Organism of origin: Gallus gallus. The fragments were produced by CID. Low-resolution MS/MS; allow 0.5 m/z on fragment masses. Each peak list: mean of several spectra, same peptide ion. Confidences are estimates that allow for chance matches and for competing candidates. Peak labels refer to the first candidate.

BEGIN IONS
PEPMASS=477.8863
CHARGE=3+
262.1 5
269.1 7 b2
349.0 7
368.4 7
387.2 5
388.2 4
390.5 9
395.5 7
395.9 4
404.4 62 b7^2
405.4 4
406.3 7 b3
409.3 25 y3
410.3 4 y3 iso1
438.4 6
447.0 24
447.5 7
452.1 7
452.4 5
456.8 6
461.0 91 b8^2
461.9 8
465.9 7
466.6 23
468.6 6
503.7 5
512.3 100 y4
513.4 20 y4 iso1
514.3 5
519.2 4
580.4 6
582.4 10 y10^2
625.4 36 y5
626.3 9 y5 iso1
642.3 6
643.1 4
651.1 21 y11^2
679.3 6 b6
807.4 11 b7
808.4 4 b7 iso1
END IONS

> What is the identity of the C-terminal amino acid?
Arginine, i.e. R.

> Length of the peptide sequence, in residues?
12 residues in total.

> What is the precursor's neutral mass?
1430.637 Da; that is (m/z − 1.00728) times 3.

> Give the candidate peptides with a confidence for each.
MHHIGCQLCFSR
Reliability: secure